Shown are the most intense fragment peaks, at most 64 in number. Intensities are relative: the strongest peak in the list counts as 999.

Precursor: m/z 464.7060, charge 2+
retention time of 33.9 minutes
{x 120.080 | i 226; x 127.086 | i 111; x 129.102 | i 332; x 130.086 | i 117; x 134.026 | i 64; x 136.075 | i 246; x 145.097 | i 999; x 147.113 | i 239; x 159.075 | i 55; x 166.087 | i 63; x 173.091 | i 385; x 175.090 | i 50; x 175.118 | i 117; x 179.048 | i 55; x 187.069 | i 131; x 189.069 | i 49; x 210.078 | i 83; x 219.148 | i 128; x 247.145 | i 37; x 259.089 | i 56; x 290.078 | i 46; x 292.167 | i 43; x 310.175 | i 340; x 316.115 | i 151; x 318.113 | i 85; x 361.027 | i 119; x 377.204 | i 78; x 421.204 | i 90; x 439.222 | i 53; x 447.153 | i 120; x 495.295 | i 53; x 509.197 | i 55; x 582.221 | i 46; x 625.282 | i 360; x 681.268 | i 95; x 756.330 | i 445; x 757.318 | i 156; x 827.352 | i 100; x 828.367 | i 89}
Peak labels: 147.11: y1 +K; 310.18: y2 +Y; 439.22: y3 +E; 625.28: y5 +GE; 756.33: y6 +M; 827.35: y7 +A; 173.09: b2 +TA; 129.10: y1-H2O; 130.09: y1-NH3; 292.17: y2-H2O; 421.20: y3-H2O; 145.10: a2; 159.08: GE-CO internal; 187.07: GE internal; 189.07: MG internal; 316.12: GEE internal; 318.11: MGE internal; 447.15: MGEE internal; 136.08: immonium Y
Candidates, best first: {"TAMGEEYK": 0.99}
Molecular formula: C39H61N9O15S; Calculated monoisotopic mass: 927.4008 Da; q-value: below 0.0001; Neutral mass: 927.397 Da

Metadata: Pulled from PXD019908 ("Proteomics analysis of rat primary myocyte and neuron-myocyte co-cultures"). Material from Rattus norvegicus was analysed. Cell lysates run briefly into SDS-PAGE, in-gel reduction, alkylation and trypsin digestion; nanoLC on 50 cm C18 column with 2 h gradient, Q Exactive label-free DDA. Peptides were generated by digestion with trypsin. The experiment used Q Exactive as its mass spectrometer.